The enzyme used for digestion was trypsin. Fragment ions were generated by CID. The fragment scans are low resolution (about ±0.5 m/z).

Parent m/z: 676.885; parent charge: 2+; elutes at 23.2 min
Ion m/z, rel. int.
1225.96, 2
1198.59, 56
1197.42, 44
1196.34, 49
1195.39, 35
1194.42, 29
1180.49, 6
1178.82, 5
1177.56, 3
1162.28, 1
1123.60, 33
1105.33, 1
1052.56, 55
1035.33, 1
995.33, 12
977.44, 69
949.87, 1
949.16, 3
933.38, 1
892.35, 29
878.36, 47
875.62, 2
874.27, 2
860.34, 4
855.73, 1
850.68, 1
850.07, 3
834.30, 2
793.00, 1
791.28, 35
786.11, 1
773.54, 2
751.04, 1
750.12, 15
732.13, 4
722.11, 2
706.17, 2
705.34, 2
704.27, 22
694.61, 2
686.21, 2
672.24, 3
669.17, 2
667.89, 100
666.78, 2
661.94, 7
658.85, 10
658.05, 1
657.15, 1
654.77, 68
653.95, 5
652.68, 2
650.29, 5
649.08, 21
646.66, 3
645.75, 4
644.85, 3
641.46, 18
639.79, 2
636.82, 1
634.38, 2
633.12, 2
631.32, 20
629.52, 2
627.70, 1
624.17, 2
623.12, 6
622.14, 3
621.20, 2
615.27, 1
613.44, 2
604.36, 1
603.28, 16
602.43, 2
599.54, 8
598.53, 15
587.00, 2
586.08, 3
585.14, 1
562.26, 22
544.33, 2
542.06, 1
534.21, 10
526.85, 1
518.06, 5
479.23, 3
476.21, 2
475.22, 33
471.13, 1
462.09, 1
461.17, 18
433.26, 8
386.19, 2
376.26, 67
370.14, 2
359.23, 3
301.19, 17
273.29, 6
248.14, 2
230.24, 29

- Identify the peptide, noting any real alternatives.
    [TMT6plex]-AC[Carbamidomethyl]TSTQVK[TMT6plex]: 99%

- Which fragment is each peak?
  376.26 = y_1; 475.22 = y_2; 603.28 = y_3; 704.27 = y_4; 791.28 = y_5; 892.35 = y_6; 1052.56 = y_7; 301.19 = b_1; 461.17 = b_2; 562.26 = b_3; 649.08 = b_4; 750.12 = b_5; 878.36 = b_6; 977.44 = b_7; 359.23 = y_1-NH3; 773.54 = y_5-H2O; 631.32 = b_4-H2O; 860.34 = b_6-H2O; 273.29 = a_1; 433.26 = a_2; 534.21 = a_3; 667.89 = prec-H2O++; 462.09 = b_2 isotope; 476.21 = y_2 isotope; 604.36 = y_3 isotope; 705.34 = y_4 isotope; 751.04 = b_5 isotope

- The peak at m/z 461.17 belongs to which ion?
  For m/z 461.17, the assignment is b_2: the first 2 residues (AC), charge 1+.

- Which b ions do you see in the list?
  b1, b2, b3, b4, b5, b6 and b7.

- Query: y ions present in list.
  y1, y2, y3, y4, y5, y6 and y7.

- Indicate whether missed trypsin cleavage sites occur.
  The peptide contains none.